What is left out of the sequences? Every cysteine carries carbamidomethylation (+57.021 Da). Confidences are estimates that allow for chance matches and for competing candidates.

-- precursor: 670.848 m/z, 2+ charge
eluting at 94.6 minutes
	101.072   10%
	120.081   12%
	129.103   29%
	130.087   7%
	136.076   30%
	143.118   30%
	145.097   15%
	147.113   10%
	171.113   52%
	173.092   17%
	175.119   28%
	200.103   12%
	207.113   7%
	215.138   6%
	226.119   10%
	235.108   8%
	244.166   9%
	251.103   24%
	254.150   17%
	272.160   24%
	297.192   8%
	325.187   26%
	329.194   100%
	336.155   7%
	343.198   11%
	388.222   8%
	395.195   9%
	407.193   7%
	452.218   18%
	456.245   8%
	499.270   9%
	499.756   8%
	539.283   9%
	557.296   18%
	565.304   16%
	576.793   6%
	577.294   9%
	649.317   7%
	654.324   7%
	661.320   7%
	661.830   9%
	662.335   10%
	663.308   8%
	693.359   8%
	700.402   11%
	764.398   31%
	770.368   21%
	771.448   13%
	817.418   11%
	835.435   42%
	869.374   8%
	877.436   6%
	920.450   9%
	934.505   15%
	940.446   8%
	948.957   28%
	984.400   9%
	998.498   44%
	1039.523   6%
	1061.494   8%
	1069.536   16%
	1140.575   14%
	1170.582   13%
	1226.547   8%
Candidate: VATAYAAQLGTM[Oxidation]K 99%
Molecular formula: C58H97N15O19S
Theoretical neutral mass: 1339.6806 Da
Intensity explained: 59%
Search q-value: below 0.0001
Measured neutral mass: 1339.681 Da
Residues the ladder does not order: V1-A2, T11-M12
Peak labels:
m/z 101.072: imm Q
m/z 129.103: y(1)-18
m/z 130.087: y(1)-17
m/z 136.076: imm Y
m/z 143.118: a(2)
m/z 145.097: int(AT-28)
m/z 147.113: y(1)
m/z 171.113: b(2)
m/z 173.092: int(AT)
m/z 200.103: int(AQ)
m/z 207.113: int(AY-28)
m/z 235.108: int(AY)
m/z 244.166: a(3)
m/z 254.150: b(3)-18
m/z 272.160: b(3)
m/z 325.187: b(4)-18
m/z 336.155: int(TAY)
m/z 343.198: b(4)
m/z 388.222: y(4)-64
m/z 395.195: y(3)
m/z 407.193: int(ATAY)
m/z 452.218: y(4)
m/z 499.756: y(9)(2+)
m/z 565.304: y(5)
m/z 576.793: y(11)-18(2+)
m/z 577.294: b(6)
m/z 662.335: precursor-17(2+)
m/z 693.359: y(6)
m/z 700.402: y(7)-64
m/z 764.398: y(7)
m/z 817.418: y(8)-18
m/z 835.435: y(8)
m/z 934.505: y(9)-64
m/z 998.498: y(9)
m/z 1069.536: y(10)
m/z 1170.582: y(11)

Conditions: Recorded for this sample: organism: Synechococcus; treatment: cyanophage infection. The proteins underwent trypsin digestion. Spectra from Q Exactive, fragmentation method HCD.